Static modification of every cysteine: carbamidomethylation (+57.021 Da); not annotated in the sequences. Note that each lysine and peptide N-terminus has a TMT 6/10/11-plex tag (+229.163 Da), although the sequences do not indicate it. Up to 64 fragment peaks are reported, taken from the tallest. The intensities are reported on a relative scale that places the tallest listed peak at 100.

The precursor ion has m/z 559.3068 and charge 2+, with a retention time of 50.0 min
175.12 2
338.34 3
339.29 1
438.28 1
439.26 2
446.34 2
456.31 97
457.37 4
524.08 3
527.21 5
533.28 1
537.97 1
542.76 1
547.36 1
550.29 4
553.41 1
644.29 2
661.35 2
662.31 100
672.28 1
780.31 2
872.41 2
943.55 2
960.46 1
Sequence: SETDPIAR 99%
Mods: only the fixed ones | Intensity explained: 89% | Backbone bonds with an ion: 4 of 7 | Protein: Vacuolar protein 8 (PAPYR_2405, A0ABQ8UQA5) | Protein positions: 3972-3979 | Protein's organism: Paratrimastix pyriformis
Ions assigned:
m/z 175.12: y1
m/z 446.34: b2
m/z 456.31: y4
m/z 457.37: y4 iso1
m/z 550.29: precursor-H2O 2+
m/z 644.29: b4-H2O
m/z 662.31: b4
m/z 872.41: b6
m/z 943.55: b7

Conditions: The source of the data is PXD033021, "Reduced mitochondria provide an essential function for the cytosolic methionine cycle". Biological source: Paratrimastix pyriformis. Sample conditions: material: cells; tmt channels: differential centrifugation subcellular fractions (LOPIT). Enzyme: trypsin. Precursors were fragmented using CID; instrument: Orbitrap Fusion. Fragment m/z values are accurate only to about 0.5.